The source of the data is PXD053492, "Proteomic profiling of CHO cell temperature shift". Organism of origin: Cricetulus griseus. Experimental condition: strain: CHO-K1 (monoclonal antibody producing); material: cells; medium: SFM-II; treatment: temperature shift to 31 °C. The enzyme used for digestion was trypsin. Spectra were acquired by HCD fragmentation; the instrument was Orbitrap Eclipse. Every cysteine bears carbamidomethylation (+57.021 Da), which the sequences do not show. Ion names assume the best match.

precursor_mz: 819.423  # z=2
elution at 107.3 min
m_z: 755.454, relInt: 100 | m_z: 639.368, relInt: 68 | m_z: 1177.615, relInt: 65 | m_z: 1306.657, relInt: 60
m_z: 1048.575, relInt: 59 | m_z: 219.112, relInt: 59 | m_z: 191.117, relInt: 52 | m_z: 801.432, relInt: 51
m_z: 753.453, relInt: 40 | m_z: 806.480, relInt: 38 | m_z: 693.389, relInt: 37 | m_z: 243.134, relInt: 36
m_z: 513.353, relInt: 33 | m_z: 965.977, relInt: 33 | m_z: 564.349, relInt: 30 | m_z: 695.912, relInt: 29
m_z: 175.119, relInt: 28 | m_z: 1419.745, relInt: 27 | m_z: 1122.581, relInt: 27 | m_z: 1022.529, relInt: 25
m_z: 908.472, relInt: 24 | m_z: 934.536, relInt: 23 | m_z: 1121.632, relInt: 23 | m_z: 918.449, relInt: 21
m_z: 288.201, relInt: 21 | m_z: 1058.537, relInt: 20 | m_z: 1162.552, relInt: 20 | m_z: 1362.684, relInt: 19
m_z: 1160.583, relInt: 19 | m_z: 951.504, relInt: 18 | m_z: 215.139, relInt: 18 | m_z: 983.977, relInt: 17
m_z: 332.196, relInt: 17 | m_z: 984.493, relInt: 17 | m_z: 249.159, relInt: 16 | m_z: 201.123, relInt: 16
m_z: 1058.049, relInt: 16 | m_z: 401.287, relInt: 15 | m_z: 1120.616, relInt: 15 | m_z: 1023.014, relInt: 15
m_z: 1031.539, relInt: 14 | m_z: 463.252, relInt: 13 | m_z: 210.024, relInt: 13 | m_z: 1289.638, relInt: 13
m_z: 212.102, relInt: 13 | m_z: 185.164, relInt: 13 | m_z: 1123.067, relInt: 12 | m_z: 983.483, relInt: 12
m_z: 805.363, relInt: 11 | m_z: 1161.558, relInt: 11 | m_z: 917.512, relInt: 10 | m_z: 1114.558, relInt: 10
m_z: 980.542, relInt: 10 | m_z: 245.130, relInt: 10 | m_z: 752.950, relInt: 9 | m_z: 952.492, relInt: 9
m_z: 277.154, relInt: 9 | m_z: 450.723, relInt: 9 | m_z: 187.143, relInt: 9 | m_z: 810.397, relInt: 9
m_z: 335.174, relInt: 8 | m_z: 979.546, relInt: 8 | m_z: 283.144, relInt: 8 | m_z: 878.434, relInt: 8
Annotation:
175.12	y1 +R
288.20	y2 +I
401.29	y3 +I
564.35	y4 +Y
693.39	y5 +E
806.48	y6 +L
934.54	y7 +Q
1048.58	y8 +N
1177.62	y9 +E
1306.66	y10 +E
1419.75	y11 +L
219.11	b2 +AF
332.20	b3 +L
917.51	y7-NH3
1031.54	y8-NH3
1160.58	y9-NH3
1289.64	y10-NH3
191.12	a2
Top hit: AFLEENQLEYIIR (very high)
Modifications: none | Theoretical neutral mass: 1636.8461 Da | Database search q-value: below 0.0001 | Order not fixed by the main ion series: A1-F2